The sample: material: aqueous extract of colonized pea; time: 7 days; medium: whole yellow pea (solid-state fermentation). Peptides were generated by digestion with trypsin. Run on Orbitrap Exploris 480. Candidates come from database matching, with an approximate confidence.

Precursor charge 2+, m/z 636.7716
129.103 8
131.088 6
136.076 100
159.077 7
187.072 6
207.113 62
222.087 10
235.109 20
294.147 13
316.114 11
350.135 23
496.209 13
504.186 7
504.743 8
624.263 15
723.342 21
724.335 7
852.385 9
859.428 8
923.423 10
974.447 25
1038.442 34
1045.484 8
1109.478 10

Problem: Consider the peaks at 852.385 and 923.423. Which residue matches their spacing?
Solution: It works out to 71.038, which fits alanine (A) (residue mass 71.037).

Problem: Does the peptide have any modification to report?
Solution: Yes, this peptide carries oxidation on M10.

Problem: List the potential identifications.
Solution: YADAEVQSDM[Oxidation]K [0.99]

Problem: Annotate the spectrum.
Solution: y2+ (294.147), y4+ (496.209), y5+ (624.263), y6+ (723.342), y7+ (852.385), y8+ (923.423), y9+ (1038.442), y10+ (1109.478), b2+ (235.109), b3+ (350.135), y1-H2O+ (129.103), y9-CH4SO+ (974.447), y10-CH4SO+ (1045.484), a2+ (207.113), internal AD-CO (159.077), internal AD (187.072), internal DAE (316.114), Y immonium (136.076)